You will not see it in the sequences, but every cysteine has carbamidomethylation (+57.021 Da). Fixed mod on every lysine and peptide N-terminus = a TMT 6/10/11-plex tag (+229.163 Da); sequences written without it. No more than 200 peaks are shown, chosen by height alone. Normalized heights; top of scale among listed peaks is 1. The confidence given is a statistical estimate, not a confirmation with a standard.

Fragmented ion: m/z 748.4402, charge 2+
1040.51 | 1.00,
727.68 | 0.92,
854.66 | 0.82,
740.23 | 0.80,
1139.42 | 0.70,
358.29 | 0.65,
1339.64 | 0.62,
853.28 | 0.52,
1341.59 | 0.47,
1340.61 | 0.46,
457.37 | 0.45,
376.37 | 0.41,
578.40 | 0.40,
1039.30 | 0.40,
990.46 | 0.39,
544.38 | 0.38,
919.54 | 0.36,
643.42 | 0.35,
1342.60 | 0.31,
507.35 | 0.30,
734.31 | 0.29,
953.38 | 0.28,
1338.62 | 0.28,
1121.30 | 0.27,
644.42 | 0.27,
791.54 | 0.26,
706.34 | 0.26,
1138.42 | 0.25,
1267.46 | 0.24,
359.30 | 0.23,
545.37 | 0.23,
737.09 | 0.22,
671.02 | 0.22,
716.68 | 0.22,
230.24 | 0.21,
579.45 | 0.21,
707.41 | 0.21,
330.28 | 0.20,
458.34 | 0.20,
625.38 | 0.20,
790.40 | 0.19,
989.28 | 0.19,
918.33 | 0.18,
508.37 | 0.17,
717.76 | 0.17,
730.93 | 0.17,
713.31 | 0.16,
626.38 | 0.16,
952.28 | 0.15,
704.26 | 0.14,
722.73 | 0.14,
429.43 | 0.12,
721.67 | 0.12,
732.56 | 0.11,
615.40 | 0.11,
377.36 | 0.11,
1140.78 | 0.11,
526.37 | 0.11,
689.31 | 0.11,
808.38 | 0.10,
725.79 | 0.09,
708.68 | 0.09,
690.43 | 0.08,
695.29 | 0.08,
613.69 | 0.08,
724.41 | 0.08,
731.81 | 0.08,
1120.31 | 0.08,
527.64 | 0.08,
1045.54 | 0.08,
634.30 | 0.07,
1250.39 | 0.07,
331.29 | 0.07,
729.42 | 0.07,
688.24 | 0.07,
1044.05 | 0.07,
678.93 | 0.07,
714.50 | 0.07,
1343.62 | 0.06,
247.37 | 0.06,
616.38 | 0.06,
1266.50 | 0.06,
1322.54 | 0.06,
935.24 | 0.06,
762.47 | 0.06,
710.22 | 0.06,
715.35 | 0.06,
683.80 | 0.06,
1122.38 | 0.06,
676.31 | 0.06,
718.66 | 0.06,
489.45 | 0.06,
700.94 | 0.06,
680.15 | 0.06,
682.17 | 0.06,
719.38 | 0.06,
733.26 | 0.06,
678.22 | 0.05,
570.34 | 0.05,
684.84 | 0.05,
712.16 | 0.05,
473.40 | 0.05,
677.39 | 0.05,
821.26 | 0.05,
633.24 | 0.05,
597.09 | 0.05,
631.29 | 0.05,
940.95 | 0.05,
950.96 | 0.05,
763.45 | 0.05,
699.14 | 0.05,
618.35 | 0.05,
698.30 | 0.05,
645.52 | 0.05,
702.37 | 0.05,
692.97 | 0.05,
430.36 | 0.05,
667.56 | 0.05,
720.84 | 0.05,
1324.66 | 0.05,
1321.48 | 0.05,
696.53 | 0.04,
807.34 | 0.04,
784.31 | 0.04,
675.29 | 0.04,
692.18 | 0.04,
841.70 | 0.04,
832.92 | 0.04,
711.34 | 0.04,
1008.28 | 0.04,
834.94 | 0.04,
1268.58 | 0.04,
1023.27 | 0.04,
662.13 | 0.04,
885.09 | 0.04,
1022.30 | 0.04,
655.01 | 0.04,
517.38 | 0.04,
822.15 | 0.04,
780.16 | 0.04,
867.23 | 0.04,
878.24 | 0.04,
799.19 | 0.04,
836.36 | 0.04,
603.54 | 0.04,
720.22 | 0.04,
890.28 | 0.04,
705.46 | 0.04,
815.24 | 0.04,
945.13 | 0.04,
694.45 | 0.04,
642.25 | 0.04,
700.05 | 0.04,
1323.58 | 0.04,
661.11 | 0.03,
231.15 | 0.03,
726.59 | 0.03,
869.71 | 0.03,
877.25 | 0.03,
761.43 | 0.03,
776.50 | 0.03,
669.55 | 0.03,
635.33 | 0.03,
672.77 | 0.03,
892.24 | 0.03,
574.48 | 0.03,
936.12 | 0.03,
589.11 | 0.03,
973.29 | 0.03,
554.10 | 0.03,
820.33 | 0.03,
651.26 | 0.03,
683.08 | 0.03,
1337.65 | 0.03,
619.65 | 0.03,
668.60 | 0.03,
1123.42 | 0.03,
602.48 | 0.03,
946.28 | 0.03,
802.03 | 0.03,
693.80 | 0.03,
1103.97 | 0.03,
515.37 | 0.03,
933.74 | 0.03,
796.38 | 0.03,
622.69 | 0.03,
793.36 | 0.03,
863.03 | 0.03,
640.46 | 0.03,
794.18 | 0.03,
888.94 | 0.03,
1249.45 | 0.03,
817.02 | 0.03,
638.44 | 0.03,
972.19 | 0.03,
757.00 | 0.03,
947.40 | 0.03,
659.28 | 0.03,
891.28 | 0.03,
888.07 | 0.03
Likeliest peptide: QVSVFQAMK (very high)
Theoretical neutral mass: 1494.8634 Da | Mass error: +1.6 ppm | Intensity explained: 17% | Cleavages seen: 8 of 8 | Source protein: Epiplakin (EPPK1, P58107) | Measured neutral mass: 1494.866 Da | Residues the ladder does not order: none
Labelled peaks: 376.37 = y1+ +K; 507.35 = y2+ +M; 578.40 = y3+ +A; 706.34 = y4+ +Q; 358.29 = b1+ +Q; 457.37 = b2+ +V; 544.38 = b3+ +S; 643.42 = b4+ +V; 790.40 = b5+ +F; 526.37 = b3-H2O+; 625.38 = b4-H2O+; 330.28 = a1+; 429.43 = a2+; 615.40 = a4+; 377.36 = y1+ isotope

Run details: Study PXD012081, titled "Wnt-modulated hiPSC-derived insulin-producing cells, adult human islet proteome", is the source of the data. This sample is of Homo sapiens origin. The sample: run type: fraction series; material: hiPSC-derived pancreatic endocrine cells and adult pancreatic islets (mixed in TMT pool); extract: basic pH reversed-phase peptide fraction. Digestion protease: trypsin. The instrument was Orbitrap Fusion, and the fragmentation method was CID. Fragment m/z values are accurate only to about 0.5.